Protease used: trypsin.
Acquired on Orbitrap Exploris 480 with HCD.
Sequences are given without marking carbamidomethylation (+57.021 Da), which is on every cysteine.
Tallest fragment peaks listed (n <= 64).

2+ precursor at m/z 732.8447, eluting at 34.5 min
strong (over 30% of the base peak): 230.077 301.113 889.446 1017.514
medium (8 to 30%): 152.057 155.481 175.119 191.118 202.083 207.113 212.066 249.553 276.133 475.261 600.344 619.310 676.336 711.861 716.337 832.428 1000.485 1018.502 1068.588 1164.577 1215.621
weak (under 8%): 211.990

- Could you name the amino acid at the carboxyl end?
  Arginine [R].

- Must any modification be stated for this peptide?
  No modifications to list.

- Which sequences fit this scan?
  DNAFQGVGGGSTAQR 0.99

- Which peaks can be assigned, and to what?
  y1	175.12
a2	202.08
b2-H2O	212.07
b2	230.08
int(FQ)	276.13
b3	301.11
y4	475.26
y6	619.31
y7	676.34
y8-NH3	716.34
y9	832.43
y10	889.45
y11-NH3	1000.49
y11	1017.51
y12	1164.58

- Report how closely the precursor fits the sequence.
  The theoretical m/z is 732.8449, which gives an error of -0.3 ppm.

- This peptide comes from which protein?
  DUF3300 domain-containing protein (Rmet_1695, Q1LMQ0), residues 417 to 431.